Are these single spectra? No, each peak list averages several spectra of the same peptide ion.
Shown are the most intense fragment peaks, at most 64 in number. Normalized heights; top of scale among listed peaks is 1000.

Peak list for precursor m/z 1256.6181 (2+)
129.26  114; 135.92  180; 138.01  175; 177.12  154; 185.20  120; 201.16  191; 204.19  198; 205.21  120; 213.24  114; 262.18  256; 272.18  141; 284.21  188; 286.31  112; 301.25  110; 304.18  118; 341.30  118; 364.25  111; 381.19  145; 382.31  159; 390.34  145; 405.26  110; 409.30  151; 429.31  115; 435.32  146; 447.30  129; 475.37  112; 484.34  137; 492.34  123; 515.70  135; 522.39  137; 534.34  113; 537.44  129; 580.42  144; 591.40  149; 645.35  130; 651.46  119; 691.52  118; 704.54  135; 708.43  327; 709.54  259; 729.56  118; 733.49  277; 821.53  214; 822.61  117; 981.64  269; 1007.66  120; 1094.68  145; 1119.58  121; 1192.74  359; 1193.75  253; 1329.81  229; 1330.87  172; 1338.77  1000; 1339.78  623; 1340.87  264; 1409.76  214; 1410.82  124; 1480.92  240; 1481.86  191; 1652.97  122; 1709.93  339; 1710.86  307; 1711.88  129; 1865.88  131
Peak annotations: 390.34 = y3 +NTR; 447.30 = y4 +G; 651.46 = y6 +GF; 708.43 = y7 +G; 821.53 = y8 +L; 981.64 = y9 +C(cam); 1094.68 = y10 +L; 1338.77 = y12 +PF; 1409.76 = y13 +A; 1480.92 = y14 +A; 1652.97 = y16 +GD; 1709.93 = y17 +G; 1865.88 = y19 +GV; 213.24 = b2 +LV; 284.21 = b3 +A; 484.34 = b5 +AE; 704.54 = b7 +YG; 429.31 = y4-H2O; 185.20 = a2; 822.61 = y8 isotope; 1339.78 = y12 isotope; 1410.82 = y13 isotope; 1481.86 = y14 isotope; 1710.86 = y17 isotope
Peptide matches: {"LVAAEYGVGGDAAPFLC(cam)LGGFGNTR": "firm, 99%"}
Modifications: carbamidomethylation on C17
Share of listed intensity explained: 47%

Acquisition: The sample was obtained from Zea mays. Precursor fragmentation: HCD. Fragment masses are of low resolution, good to about 0.5 m/z.